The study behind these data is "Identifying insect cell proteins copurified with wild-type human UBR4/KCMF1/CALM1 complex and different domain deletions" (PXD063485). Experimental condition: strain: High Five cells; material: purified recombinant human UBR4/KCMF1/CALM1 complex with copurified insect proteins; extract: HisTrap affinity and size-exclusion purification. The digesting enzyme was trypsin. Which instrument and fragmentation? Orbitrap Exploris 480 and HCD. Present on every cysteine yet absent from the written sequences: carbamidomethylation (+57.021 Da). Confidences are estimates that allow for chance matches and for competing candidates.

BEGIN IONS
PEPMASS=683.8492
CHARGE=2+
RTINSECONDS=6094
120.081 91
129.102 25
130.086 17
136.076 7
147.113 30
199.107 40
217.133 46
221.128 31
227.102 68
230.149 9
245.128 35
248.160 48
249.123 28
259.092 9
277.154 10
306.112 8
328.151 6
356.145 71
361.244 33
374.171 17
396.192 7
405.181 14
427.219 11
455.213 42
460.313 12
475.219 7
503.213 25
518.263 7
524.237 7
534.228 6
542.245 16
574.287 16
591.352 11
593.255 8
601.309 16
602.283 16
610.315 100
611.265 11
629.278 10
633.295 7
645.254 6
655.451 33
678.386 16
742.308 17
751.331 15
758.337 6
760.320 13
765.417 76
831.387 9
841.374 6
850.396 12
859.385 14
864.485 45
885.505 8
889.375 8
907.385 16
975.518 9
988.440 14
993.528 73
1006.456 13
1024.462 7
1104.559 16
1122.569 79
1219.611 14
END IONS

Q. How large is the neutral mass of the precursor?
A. Mass (neutral) 1365.684 Da, computed as (m/z − 1.00728) × 2.

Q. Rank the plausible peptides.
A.
1) FPEEVSSMVLTK [high]

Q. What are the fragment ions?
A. imm F at 120.08; y1-H2O at 129.10; y1-NH3 at 130.09; y1 at 147.11; int. PE-CO at 199.11; a2 at 217.13; int. PE at 227.10; y2-H2O at 230.15; b2 at 245.13; y2 at 248.16; int. EE at 259.09; int. SSM at 306.11; int. PEE at 356.15; y3 at 361.24; b3 at 374.17; int. VSSM at 405.18; int. PEEV at 455.21; y4 at 460.31; a4 at 475.22; b4 at 503.21; int. PEEVS at 542.25; a5 at 574.29; y5 at 591.35; y11-H2O^2+ at 601.31; b5 at 602.28; y11^2+ at 610.32; int. PEEVSS at 629.28; y6 at 678.39; b7-H2O at 758.34; y7 at 765.42; y8 at 864.49; b8-H2O at 889.38; b8 at 907.39; y9-H2O at 975.52; b9-H2O at 988.44; y9 at 993.53; b9 at 1006.46; y10-H2O at 1104.56; y10 at 1122.57; y11 at 1219.61

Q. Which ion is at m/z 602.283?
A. That's b5 at m/z 602.283, in other words the first 5 residues (FPEEV), charge 1+.

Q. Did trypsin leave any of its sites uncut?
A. None.

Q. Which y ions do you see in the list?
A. y1, y2, y3, y4, y5, y6, y7, y8, y9, y10 and y11.

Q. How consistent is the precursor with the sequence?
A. Using the theoretical m/z of 683.8498, one obtains an error of -0.8 ppm.